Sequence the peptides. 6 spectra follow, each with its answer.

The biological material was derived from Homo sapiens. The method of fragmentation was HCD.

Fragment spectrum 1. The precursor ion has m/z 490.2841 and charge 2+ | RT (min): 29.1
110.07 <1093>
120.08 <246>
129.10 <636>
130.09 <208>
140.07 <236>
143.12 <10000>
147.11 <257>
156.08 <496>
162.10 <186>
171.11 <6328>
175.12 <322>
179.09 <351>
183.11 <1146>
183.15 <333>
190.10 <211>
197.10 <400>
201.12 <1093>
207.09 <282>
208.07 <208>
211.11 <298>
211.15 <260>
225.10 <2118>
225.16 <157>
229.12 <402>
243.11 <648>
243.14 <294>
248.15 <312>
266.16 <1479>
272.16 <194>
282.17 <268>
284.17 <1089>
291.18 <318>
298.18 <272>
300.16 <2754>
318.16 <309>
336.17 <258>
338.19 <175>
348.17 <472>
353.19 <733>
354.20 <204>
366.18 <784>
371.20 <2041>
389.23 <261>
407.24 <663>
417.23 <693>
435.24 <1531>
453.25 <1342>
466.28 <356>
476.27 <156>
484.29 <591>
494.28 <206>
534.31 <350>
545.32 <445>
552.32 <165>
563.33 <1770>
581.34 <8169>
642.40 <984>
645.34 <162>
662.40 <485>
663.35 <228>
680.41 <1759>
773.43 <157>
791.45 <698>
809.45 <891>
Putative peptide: GLEVPLSHK (99%)
Modifications: none | Bond coverage: 7 of 8 | From protein: tRNA wybutosine-synthesizing protein 3 homolog (TYW3, Q6IPR3) | Observed mass: 978.554 Da | Residues the ladder does not order: G1-L2
Annotated peaks:
110.07 <1093> (imm H)
120.08 <246> (n/a)
129.10 <636> (y(1)-H2O)
130.09 <208> (y(1)-NH3)
140.07 <236> (n/a)
143.12 <10000> (a(2))
147.11 <257> (y(1))
156.08 <496> (n/a)
162.10 <186> (n/a)
171.11 <6328> (b(2))
175.12 <322> (n/a)
179.09 <351> (n/a)
183.11 <1146> (internal LS-H2O)
183.15 <333> (internal PL-CO)
190.10 <211> (n/a)
197.10 <400> (internal SH-CO)
201.12 <1093> (internal LS)
207.09 <282> (internal SH-H2O)
208.07 <208> (n/a)
211.11 <298> (internal EV-H2O)
211.15 <260> (internal PL)
225.10 <2118> (internal SH)
225.16 <157> (n/a)
229.12 <402> (internal EV)
243.11 <648> (n/a)
243.14 <294> (internal LE)
248.15 <312> (n/a)
266.16 <1479> (y(2)-H2O)
272.16 <194> (a(3))
282.17 <268> (y(5)-H2O++)
284.17 <1089> (y(2))
291.18 <318> (y(5)++)
298.18 <272> (internal PLS)
300.16 <2754> (b(3))
318.16 <309> (n/a)
336.17 <258> (n/a)
338.19 <175> (internal LSH)
348.17 <472> (n/a)
353.19 <733> (y(3)-H2O)
354.20 <204> (n/a)
366.18 <784> (n/a)
371.20 <2041> (y(3))
389.23 <261> (n/a)
407.24 <663> (n/a)
417.23 <693> (n/a)
435.24 <1531> (internal PLSH)
453.25 <1342> (n/a)
466.28 <356> (y(4)-H2O)
476.27 <156> (n/a)
484.29 <591> (y(4))
494.28 <206> (n/a)
534.31 <350> (n/a)
545.32 <445> (n/a)
552.32 <165> (n/a)
563.33 <1770> (y(5)-H2O)
581.34 <8169> (y(5))
642.40 <984> (n/a)
645.34 <162> (n/a)
662.40 <485> (y(6)-H2O)
663.35 <228> (n/a)
680.41 <1759> (y(6))
773.43 <157> (n/a)
791.45 <698> (y(7)-H2O)
809.45 <891> (y(7))

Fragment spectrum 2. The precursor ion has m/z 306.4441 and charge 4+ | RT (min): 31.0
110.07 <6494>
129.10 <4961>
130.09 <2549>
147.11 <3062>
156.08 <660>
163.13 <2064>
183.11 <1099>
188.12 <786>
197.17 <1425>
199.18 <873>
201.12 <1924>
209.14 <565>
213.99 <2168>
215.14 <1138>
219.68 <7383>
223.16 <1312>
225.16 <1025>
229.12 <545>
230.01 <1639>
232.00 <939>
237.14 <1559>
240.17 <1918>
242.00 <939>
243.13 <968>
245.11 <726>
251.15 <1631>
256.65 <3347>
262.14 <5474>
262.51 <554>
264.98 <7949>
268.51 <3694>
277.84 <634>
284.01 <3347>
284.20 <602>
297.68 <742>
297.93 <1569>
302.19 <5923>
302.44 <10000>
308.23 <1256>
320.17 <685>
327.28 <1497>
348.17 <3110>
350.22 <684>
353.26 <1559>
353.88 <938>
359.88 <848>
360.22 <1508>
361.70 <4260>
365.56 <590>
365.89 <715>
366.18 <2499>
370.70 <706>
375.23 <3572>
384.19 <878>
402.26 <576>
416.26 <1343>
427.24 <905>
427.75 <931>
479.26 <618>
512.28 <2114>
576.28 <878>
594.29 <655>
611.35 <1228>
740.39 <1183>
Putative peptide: KKILEVHIDK (99%)
Modifications: none | Bond coverage: 9 of 9 | From protein: DnaJ homolog subfamily A member 1 (DNAJA1, P31689) | Observed mass: 1221.747 Da | Residues the ladder does not order: none
Annotated peaks:
110.07 <6494> (imm H)
129.10 <4961> (b(2)++)
130.09 <2549> (y(1)-NH3)
147.11 <3062> (y(1))
156.08 <660> (n/a)
163.13 <2064> (n/a)
183.11 <1099> (n/a)
188.12 <786> (y(3)++)
197.17 <1425> (n/a)
199.18 <873> (n/a)
201.12 <1924> (internal EV-CO)
209.14 <565> (internal VH-CO)
213.99 <2168> (n/a)
215.14 <1138> (internal LE-CO)
219.68 <7383> (n/a)
223.16 <1312> (n/a)
225.16 <1025> (n/a)
229.12 <545> (internal EV)
230.01 <1639> (n/a)
232.00 <939> (n/a)
237.14 <1559> (internal VH)
240.17 <1918> (b(2)-NH3)
242.00 <939> (n/a)
243.13 <968> (internal LE)
245.11 <726> (y(2)-NH3)
251.15 <1631> (internal HI)
256.65 <3347> (y(4)++)
262.14 <5474> (y(2))
262.51 <554> (n/a)
264.98 <7949> (n/a)
268.51 <3694> (n/a)
277.84 <634> (n/a)
284.01 <3347> (n/a)
284.20 <602> (n/a)
297.68 <742> (n/a)
297.93 <1569> (n/a)
302.19 <5923> (precursor-NH3++++)
302.44 <10000> (n/a)
308.23 <1256> (n/a)
320.17 <685> (n/a)
327.28 <1497> (n/a)
348.17 <3110> (internal EVH-H2O)
350.22 <684> (internal VHI)
353.26 <1559> (b(3)-NH3)
353.88 <938> (n/a)
359.88 <848> (n/a)
360.22 <1508> (n/a)
361.70 <4260> (y(6)-H2O++)
365.56 <590> (y(9)+++)
365.89 <715> (y(9)+++ isotope)
366.18 <2499> (internal EVH)
370.70 <706> (y(6)++)
375.23 <3572> (y(3))
384.19 <878> (n/a)
402.26 <576> (n/a)
416.26 <1343> (b(7)-NH3++)
427.24 <905> (y(7)++)
427.75 <931> (y(7)++ isotope)
479.26 <618> (internal LEVH)
512.28 <2114> (y(4))
576.28 <878> (n/a)
594.29 <655> (n/a)
611.35 <1228> (y(5))
740.39 <1183> (y(6))

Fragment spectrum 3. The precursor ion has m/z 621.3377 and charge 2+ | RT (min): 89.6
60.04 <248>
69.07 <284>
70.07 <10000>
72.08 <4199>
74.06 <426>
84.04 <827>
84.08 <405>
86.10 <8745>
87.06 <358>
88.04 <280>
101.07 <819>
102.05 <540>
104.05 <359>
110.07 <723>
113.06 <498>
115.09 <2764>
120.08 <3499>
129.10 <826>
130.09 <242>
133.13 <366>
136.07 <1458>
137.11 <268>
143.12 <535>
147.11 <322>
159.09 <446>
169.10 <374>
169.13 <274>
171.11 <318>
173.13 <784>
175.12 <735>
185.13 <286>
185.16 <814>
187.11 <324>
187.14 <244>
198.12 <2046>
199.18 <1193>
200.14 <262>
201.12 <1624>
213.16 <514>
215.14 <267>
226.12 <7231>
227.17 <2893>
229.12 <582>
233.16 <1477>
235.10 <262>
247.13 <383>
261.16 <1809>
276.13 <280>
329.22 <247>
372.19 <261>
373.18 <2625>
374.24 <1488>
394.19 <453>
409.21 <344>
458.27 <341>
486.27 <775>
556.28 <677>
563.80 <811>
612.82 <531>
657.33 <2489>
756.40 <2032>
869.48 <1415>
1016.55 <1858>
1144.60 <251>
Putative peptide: PQFLVTFFSR (99%)
Modifications: none | Bond coverage: 8 of 9 | From protein: UPF0598 protein C8orf82 (C8orf82, Q6P1X6) | Observed mass: 1240.661 Da | Residues the ladder does not order: F8-S9
Annotated peaks:
60.04 <248> (imm S)
69.07 <284> (n/a)
70.07 <10000> (imm P)
72.08 <4199> (imm V)
74.06 <426> (imm T)
84.04 <827> (imm Q-NH3)
84.08 <405> (n/a)
86.10 <8745> (imm L/I)
87.06 <358> (n/a)
88.04 <280> (n/a)
101.07 <819> (imm Q)
102.05 <540> (n/a)
104.05 <359> (n/a)
110.07 <723> (n/a)
113.06 <498> (n/a)
115.09 <2764> (n/a)
120.08 <3499> (imm F)
129.10 <826> (n/a)
130.09 <242> (n/a)
133.13 <366> (n/a)
136.07 <1458> (n/a)
137.11 <268> (n/a)
143.12 <535> (n/a)
147.11 <322> (n/a)
159.09 <446> (n/a)
169.10 <374> (n/a)
169.13 <274> (n/a)
171.11 <318> (n/a)
173.13 <784> (internal VT-CO)
175.12 <735> (y(1))
185.13 <286> (n/a)
185.16 <814> (internal LV-CO)
187.11 <324> (n/a)
187.14 <244> (n/a)
198.12 <2046> (a(2))
199.18 <1193> (n/a)
200.14 <262> (n/a)
201.12 <1624> (internal VT)
213.16 <514> (internal LV)
215.14 <267> (n/a)
226.12 <7231> (b(2))
227.17 <2893> (n/a)
229.12 <582> (n/a)
233.16 <1477> (internal FL-CO)
235.10 <262> (internal FS)
247.13 <383> (n/a)
261.16 <1809> (internal FL)
276.13 <280> (internal QF)
329.22 <247> (n/a)
372.19 <261> (n/a)
373.18 <2625> (b(3))
374.24 <1488> (n/a)
394.19 <453> (n/a)
409.21 <344> (y(3))
458.27 <341> (a(4))
486.27 <775> (b(4))
556.28 <677> (y(4))
563.80 <811> (y(9)-H2O++)
612.82 <531> (precursor-NH3++)
657.33 <2489> (y(5))
756.40 <2032> (y(6))
869.48 <1415> (y(7))
1016.55 <1858> (y(8))
1144.60 <251> (y(9))

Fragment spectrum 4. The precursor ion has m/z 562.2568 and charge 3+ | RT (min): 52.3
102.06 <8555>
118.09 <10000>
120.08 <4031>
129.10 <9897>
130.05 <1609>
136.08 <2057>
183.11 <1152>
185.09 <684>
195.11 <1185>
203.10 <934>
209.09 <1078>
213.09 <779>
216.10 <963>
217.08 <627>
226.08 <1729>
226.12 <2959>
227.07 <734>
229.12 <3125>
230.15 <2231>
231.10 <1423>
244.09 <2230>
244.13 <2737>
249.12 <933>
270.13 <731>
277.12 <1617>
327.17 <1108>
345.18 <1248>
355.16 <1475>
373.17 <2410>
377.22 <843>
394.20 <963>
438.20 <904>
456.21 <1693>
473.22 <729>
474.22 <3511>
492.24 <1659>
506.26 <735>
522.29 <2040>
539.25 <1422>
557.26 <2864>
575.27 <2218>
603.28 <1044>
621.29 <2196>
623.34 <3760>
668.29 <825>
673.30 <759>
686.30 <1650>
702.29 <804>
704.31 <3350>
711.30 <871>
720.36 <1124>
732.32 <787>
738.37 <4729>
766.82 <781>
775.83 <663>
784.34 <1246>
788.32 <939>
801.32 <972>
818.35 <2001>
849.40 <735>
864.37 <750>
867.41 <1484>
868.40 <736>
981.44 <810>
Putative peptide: DKETTENEN[Deamidated]TKFEV (99%)
Modifications: deamidation on N9 | Bond coverage: 11 of 13 | From protein: Secretogranin-1 (CHGB, P05060) | Observed mass: 1683.749 Da | Residues the ladder does not order: D1-K2, F12-E13
Annotated peaks:
102.06 <8555> (imm E)
118.09 <10000> (y(1))
120.08 <4031> (imm F)
129.10 <9897> (n/a)
130.05 <1609> (n/a)
136.08 <2057> (n/a)
183.11 <1152> (n/a)
185.09 <684> (internal TT-H2O)
195.11 <1185> (n/a)
203.10 <934> (internal TT)
209.09 <1078> (n/a)
213.09 <779> (internal ET-H2O)
216.10 <963> (internal EN-CO)
217.08 <627> (internal N[Deamidated]T)
226.08 <1729> (internal EN-H2O)
226.12 <2959> (b(2)-H2O)
227.07 <734> (n/a)
229.12 <3125> (y(2)-H2O)
230.15 <2231> (internal TK)
231.10 <1423> (internal ET)
244.09 <2230> (internal EN)
244.13 <2737> (b(2))
249.12 <933> (internal FE-CO)
270.13 <731> (n/a)
277.12 <1617> (internal FE)
327.17 <1108> (n/a)
345.18 <1248> (a(3))
355.16 <1475> (b(3)-H2O)
373.17 <2410> (b(3))
377.22 <843> (internal TKF)
394.20 <963> (y(3))
438.20 <904> (y(11)+++)
456.21 <1693> (b(4)-H2O)
473.22 <729> (n/a)
474.22 <3511> (b(4))
492.24 <1659> (internal N[Deamidated]TKF)
506.26 <735> (internal TKFE)
522.29 <2040> (y(4))
539.25 <1422> (n/a)
557.26 <2864> (b(5)-H2O)
575.27 <2218> (b(5))
603.28 <1044> (n/a)
621.29 <2196> (n/a)
623.34 <3760> (y(5))
668.29 <825> (n/a)
673.30 <759> (n/a)
686.30 <1650> (b(6)-H2O)
702.29 <804> (n/a)
704.31 <3350> (b(6))
711.30 <871> (b(12)-NH3++)
720.36 <1124> (y(6)-H2O)
732.32 <787> (n/a)
738.37 <4729> (y(6))
766.82 <781> (n/a)
775.83 <663> (b(13)-NH3++)
784.34 <1246> (b(13)++)
788.32 <939> (n/a)
801.32 <972> (b(7)-NH3)
818.35 <2001> (b(7))
849.40 <735> (y(7)-H2O)
864.37 <750> (n/a)
867.41 <1484> (y(7))
868.40 <736> (n/a)
981.44 <810> (y(8))

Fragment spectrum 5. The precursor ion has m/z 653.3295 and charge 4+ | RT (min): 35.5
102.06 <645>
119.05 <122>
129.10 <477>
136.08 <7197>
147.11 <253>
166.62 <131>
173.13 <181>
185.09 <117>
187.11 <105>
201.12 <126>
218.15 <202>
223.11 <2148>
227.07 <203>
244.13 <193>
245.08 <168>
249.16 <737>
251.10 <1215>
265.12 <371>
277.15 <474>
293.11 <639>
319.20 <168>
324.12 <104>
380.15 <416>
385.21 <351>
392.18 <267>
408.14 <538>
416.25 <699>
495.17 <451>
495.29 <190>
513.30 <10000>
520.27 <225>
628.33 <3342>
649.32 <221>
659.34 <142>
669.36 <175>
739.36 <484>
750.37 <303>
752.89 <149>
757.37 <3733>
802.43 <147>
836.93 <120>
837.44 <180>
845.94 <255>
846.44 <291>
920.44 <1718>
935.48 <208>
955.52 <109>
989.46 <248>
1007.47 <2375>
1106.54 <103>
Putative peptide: YLDKETGKPKGDATVSYEDPPTAK (99%)
Modifications: none | Bond coverage: 16 of 23 | From protein: RNA-binding protein EWS (EWSR1, Q01844) | Observed mass: 2609.289 Da | Residues the ladder does not order: Y1-L2, G7-K8, P9-T14
Annotated peaks:
102.06 <645> (imm E)
119.05 <122> (n/a)
129.10 <477> (y(1)-H2O)
136.08 <7197> (imm Y)
147.11 <253> (y(1))
166.62 <131> (n/a)
173.13 <181> (n/a)
185.09 <117> (n/a)
187.11 <105> (internal VS)
201.12 <126> (y(2)-NH3)
218.15 <202> (y(2))
223.11 <2148> (internal SY-CO)
227.07 <203> (internal ED-H2O)
244.13 <193> (internal DK)
245.08 <168> (internal ED)
249.16 <737> (a(2))
251.10 <1215> (internal SY)
265.12 <371> (internal YE-CO)
277.15 <474> (b(2))
293.11 <639> (internal YE)
319.20 <168> (y(3))
324.12 <104> (n/a)
380.15 <416> (internal SYE)
385.21 <351> (n/a)
392.18 <267> (b(3))
408.14 <538> (internal YED)
416.25 <699> (y(4))
495.17 <451> (internal SYED)
495.29 <190> (y(5)-H2O)
513.30 <10000> (y(5))
520.27 <225> (b(4))
628.33 <3342> (y(6))
649.32 <221> (b(5))
659.34 <142> (n/a)
669.36 <175> (n/a)
739.36 <484> (y(7)-H2O)
750.37 <303> (b(6))
752.89 <149> (b(14)++)
757.37 <3733> (y(7))
802.43 <147> (b(15)++)
836.93 <120> (b(16)-H2O++)
837.44 <180> (b(16)-H2O++ isotope)
845.94 <255> (b(16)++)
846.44 <291> (b(16)++ isotope)
920.44 <1718> (y(8))
935.48 <208> (b(8))
955.52 <109> (n/a)
989.46 <248> (y(9)-H2O)
1007.47 <2375> (y(9))
1106.54 <103> (y(10))

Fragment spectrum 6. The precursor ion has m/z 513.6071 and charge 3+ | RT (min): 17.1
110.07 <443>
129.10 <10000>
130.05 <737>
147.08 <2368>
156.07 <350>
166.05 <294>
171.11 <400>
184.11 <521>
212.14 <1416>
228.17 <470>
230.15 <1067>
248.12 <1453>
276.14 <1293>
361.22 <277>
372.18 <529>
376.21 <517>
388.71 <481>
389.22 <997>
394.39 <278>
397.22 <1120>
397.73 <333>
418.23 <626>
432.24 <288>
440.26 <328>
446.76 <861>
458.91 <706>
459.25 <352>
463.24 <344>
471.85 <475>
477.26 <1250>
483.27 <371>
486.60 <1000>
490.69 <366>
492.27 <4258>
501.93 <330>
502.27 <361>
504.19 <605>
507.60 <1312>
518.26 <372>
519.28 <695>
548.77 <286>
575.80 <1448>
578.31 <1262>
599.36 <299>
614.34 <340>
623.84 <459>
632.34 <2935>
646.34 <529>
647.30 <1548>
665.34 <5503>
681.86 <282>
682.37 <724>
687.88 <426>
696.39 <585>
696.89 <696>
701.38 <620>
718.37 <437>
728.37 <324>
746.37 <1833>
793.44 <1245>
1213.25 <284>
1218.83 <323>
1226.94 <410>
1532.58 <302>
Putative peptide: M[Oxidation]KIEEVKSTTKTQ (99%)
Modifications: oxidation on M1 | Bond coverage: 12 of 12 | From protein: RuvB-like 1 (RUVBL1, Q9Y265) | Observed mass: 1537.799 Da | Residues the ladder does not order: none
Annotated peaks:
110.07 <443> (n/a)
129.10 <10000> (n/a)
130.05 <737> (y(1)-NH3)
147.08 <2368> (y(1))
156.07 <350> (n/a)
166.05 <294> (n/a)
171.11 <400> (n/a)
184.11 <521> (n/a)
212.14 <1416> (b(2)-CH4SO)
228.17 <470> (internal VK)
230.15 <1067> (internal TK)
248.12 <1453> (y(2))
276.14 <1293> (b(2))
361.22 <277> (a(3))
372.18 <529> (internal IEE)
376.21 <517> (y(3))
388.71 <481> (y(7)-NH3++)
389.22 <997> (b(3))
394.39 <278> (n/a)
397.22 <1120> (y(7)++)
397.73 <333> (n/a)
418.23 <626> (internal KSTT)
432.24 <288> (internal TTKT)
440.26 <328> (n/a)
446.76 <861> (y(8)++)
458.91 <706> (n/a)
459.25 <352> (y(4)-H2O)
463.24 <344> (n/a)
471.85 <475> (n/a)
477.26 <1250> (y(4))
483.27 <371> (n/a)
486.60 <1000> (n/a)
490.69 <366> (n/a)
492.27 <4258> (precursor-CH4SO+++)
501.93 <330> (n/a)
502.27 <361> (y(9)-H2O++)
504.19 <605> (n/a)
507.60 <1312> (precursor-H2O+++)
518.26 <372> (b(4))
519.28 <695> (n/a)
548.77 <286> (n/a)
575.80 <1448> (y(10)++)
578.31 <1262> (y(5))
599.36 <299> (n/a)
614.34 <340> (n/a)
623.84 <459> (n/a)
632.34 <2935> (y(11)++)
646.34 <529> (b(11)++)
647.30 <1548> (b(5))
665.34 <5503> (y(6))
681.86 <282> (n/a)
682.37 <724> (b(6)-CH4SO)
687.88 <426> (y(12)-NH3++)
696.39 <585> (y(12)++)
696.89 <696> (n/a)
701.38 <620> (n/a)
718.37 <437> (n/a)
728.37 <324> (b(6)-H2O)
746.37 <1833> (b(6))
793.44 <1245> (y(7))
1213.25 <284> (n/a)
1218.83 <323> (n/a)
1226.94 <410> (n/a)
1532.58 <302> (n/a)